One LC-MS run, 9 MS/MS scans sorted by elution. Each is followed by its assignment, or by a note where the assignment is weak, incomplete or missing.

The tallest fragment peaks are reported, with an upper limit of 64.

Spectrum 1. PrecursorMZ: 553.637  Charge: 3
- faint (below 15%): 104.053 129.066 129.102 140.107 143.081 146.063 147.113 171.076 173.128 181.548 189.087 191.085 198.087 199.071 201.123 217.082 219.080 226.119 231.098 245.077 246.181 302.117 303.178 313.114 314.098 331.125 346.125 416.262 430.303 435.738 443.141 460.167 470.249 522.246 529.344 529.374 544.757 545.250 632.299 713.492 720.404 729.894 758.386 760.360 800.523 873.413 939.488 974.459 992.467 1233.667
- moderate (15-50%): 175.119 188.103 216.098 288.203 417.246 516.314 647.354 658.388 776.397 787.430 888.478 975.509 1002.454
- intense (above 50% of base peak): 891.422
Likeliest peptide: VTPQSDGSSSK[Propionyl]VK[Propionyl]VK [toss-up, 40%]
Fragment annotation:
129.102: y1-H2O
147.113: y1
173.128: a2
201.123: b2
246.181: y2
430.303: y3
529.374: y4
713.492: y5
729.894: y13²⁺
800.523: y6
1233.667: y11

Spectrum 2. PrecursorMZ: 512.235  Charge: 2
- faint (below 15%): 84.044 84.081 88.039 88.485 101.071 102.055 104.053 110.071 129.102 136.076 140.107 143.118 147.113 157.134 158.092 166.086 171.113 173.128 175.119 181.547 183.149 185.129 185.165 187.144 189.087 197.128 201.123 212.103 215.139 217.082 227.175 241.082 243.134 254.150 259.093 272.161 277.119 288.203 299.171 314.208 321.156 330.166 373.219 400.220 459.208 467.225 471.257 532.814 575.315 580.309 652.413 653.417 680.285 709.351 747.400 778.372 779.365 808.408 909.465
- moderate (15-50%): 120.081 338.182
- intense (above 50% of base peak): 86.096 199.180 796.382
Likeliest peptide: SK[Propionyl]QAEEEF [toss-up, 40%]
Fragment annotation:
84.044: E-H2O immonium
101.071: Q immonium
102.055: E immonium
120.081: F immonium
166.086: y1
254.150: b2-H2O
272.161: b2
277.119: y2-H2O
400.220: b3
471.257: b4

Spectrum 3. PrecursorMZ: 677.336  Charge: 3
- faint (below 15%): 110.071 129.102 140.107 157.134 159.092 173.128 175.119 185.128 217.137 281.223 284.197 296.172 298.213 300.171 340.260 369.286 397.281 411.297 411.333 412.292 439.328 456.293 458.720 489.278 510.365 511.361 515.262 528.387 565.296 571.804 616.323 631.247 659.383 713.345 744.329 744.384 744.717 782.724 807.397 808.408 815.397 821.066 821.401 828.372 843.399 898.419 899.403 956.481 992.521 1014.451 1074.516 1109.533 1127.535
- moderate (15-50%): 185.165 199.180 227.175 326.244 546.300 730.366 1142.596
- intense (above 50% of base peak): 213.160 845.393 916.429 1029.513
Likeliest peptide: SQHYDLVLN[Deamidated]GNEIGGGSIR [toss-up, 50%]; else SQHYDLVLNGN[Deamidated]EIGGGSIR [long shot, 35%]
Too few site-determining ions to place the modification firmly.
Protein: Aspartate--tRNA ligase, mitochondrial (DARS2, Q6PI48)
Fragment annotation (first sequence):
110.071: H immonium
175.119: y1
489.278: y5
546.300: y6
631.247: b5
659.383: y7
744.329: b6
843.399: b7
956.481: b8
1074.516: y11

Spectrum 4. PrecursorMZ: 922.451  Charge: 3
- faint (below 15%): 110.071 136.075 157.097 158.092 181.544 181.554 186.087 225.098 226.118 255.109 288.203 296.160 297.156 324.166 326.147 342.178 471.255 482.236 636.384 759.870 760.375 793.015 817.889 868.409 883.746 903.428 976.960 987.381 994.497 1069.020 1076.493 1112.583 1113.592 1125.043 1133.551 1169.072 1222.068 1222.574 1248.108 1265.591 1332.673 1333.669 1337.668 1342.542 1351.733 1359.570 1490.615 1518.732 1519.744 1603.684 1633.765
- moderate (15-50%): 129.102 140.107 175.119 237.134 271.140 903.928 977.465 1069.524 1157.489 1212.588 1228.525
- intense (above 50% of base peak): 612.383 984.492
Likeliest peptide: GVNASAQK[Carbamidomethyl]FATDGEGYKPC[Carbamidomethyl]DPQVIR [very likely, 90%]
Mods: carbamidomethylation on K8 and carbamidomethylation on C19
Formula: C118H185N35O40S
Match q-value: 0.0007
Protein: Spectrin beta chain, non-erythrocytic 1 (SPTBN1, Q01082)
Order not shown by the fragments: G1-V2, A10-T11, G13-E14, G15-Y16, P18-D20, P21-V23
Fragment annotation:
129.102: a2
136.075: Y immonium
157.097: b2
158.092: y1-NH3
175.119: y1
186.087: NA internal
226.118: PQ internal
271.140: b3
288.203: y2
324.166: b4-H2O
342.178: b4
482.236: b6-H2O
612.383: y5
759.870: y13²⁺
760.375: y13²⁺+i
903.428: y16²⁺
903.928: y16²⁺+i
976.960: y17²⁺
984.492: y8
1069.524: y18²⁺
1112.583: y9
1113.592: y9+i
1125.043: y19-NH3²⁺
1133.551: y19²⁺
1169.072: y20²⁺
1212.588: y21²⁺
1248.108: y22²⁺
1332.673: y11
1333.669: y11+i
1518.732: y13
1519.744: y13+i
1633.765: y14

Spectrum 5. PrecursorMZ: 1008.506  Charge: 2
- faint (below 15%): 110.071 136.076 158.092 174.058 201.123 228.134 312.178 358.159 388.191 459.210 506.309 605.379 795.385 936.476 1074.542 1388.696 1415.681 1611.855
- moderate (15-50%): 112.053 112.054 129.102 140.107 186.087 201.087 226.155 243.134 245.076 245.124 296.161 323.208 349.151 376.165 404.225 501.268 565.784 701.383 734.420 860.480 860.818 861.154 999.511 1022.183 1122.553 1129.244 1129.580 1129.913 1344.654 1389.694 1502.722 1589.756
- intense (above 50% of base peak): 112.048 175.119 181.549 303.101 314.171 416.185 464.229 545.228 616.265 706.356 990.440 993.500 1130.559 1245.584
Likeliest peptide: EALLSSAVDHGSDEVK[Propionyl]FR [very likely, 85%]
Mods: propionylation on K16
Formula: C87H138N24O31
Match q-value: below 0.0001
Protein: T-complex protein 1 subunit beta (CCT2, P78371)
Order not shown by the fragments: E1-A2, S12-D13, K16-F17
Fragment annotation:
110.071: H immonium
158.092: y1-NH3
175.119: y1
201.087: b2
296.161: b3-H2O
314.171: b3
506.309: y3
565.784: y9²⁺
605.379: y4
734.420: y5
795.385: y14²⁺
936.476: y7
993.500: y8
1130.559: y9
1245.584: y10
1344.654: y11
1415.681: y12
1502.722: y13
1589.756: y14

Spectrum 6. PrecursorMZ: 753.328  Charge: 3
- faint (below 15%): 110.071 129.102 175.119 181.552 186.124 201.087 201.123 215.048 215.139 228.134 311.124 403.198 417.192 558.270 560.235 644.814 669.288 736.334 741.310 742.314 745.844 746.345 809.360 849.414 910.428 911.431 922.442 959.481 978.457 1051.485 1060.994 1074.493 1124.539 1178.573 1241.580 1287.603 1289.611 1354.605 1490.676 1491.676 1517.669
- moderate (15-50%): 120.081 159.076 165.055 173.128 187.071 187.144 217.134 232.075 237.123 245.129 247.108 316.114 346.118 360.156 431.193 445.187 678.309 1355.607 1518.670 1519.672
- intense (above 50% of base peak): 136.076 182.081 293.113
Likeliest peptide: AC[Carbamidomethyl]NVLQSSHLEDYPFN[Deamidated]AEY [very likely, 90%]
Mods: carbamidomethylation on C2 and deamidation on N16
Formula: C99H140N24O35S
Protein: Aldo-keto reductase family 1 member B10 (AKR1B10, O60218)
Order not shown by the fragments: A1-C2, Q6-D12, P14-A17
Fragment annotation:
110.071: H immonium
120.081: F immonium
136.076: Y immonium
182.081: y1
232.075: b2
293.113: y2-H2O
311.124: y2
316.114: N[Deamidated]AE internal
346.118: b3
360.156: PFN[Deamidated] internal
417.192: a4
431.193: PFN[Deamidated]A internal
445.187: b4
558.270: b5
560.235: PFN[Deamidated]AE internal
669.288: b12-NH3²⁺
741.310: y6
1354.605: b12
1517.669: b13

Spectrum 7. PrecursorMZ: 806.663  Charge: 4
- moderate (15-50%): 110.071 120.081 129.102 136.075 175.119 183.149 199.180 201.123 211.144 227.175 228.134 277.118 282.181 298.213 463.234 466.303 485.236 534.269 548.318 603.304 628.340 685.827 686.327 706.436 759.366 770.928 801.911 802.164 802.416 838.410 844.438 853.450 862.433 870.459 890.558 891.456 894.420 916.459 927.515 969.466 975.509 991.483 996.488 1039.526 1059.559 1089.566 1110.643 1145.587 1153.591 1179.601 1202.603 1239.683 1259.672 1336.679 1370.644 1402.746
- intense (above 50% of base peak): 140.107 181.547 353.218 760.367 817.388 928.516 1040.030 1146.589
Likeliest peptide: EFVTHPK[Propionyl]WAHLDIAGVMTNKDEVPYLR isolated at M+1 [long shot, 25%]; else EFVTHPKWAHLDIAGVMTNK[Propionyl]DEVPYLR isolated at M+1 [long shot, 15%]
Too few site-determining ions to place the modification firmly.
Fragment annotation (first sequence):
110.071: H immonium
120.081: F immonium
136.075: Y immonium
175.119: y1
277.118: b2
548.318: y4
801.911: p-H2O⁴⁺
802.164: p-NH3⁴⁺
802.416: p-NH3⁴⁺+i
844.438: y15-H2O²⁺
853.450: y15²⁺
870.459: y22³⁺
891.456: y7

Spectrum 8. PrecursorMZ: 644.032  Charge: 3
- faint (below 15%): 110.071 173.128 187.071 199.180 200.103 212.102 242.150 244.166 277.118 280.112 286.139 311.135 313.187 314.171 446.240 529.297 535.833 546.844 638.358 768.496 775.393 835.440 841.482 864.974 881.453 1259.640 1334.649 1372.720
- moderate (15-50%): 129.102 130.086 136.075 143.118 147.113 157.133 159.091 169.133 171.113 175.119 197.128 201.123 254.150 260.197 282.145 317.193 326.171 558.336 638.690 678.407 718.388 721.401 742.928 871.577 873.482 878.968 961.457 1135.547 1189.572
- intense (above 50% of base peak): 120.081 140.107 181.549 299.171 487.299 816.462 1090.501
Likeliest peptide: K[Propionyl]NFEWVAERVELLLK [very likely, 90%]
Mods: propionylation on K1
Formula: C91H144N22O24
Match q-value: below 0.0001
Protein: Bifunctional phosphoribosylaminoimidazole carboxylase/phosphoribosylaminoimidazole succinocarboxamide synthetase (PAICS, P22234)
Order not shown by the fragments: W5-V6, A7-L13
Fragment annotation:
120.081: F immonium
129.102: y1-H2O
130.086: y1-NH3
147.113: y1
157.133: a1
159.091: W immonium
260.197: y2
282.145: b2-NH3
299.171: b2
446.240: b3
535.833: y9²⁺
638.358: p-NH3³⁺
638.690: p-NH3³⁺+i
678.407: y11²⁺
742.928: y12²⁺
816.462: y13²⁺
864.974: y14-NH3²⁺
873.482: y14²⁺

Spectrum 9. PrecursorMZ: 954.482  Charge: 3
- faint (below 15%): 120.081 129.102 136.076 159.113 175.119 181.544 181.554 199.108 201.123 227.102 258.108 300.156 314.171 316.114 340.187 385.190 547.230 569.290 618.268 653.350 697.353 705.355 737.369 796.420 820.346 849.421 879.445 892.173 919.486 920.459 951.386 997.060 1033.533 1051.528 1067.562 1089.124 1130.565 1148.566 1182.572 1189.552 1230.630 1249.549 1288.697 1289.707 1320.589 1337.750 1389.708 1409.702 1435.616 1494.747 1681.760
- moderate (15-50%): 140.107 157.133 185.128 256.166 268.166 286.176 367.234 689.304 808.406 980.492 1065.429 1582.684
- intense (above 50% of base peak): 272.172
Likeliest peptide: MSK[Propionyl]TVDLQDAEEAVELVQYAYFKK [long shot, 35%]
Fragment annotation:
120.081: F immonium
129.102: y1-H2O
136.076: Y immonium
385.190: b3-H2O
1288.697: y10
1289.707: y10+i

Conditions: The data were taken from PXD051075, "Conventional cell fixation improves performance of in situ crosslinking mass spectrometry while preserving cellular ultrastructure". The study's record names Escherichia coli and Homo sapiens. The study tests whether pre-fixing cells with 4% formaldehyde, optionally followed by Triton X-100 permeabilization, preserves cell structure and improves in situ protein labeling and crosslinking for crosslinking mass spectrometry. These runs are monovalent NHS-ester labeling experiments in A549 lung carcinoma cells, comparing live cells with formaldehyde-fixed and fixed plus permeabilized cells, to measure the percent of the proteome labeled. The digestion used trypsin. Spectra were recorded on Orbitrap Eclipse using HCD fragmentation.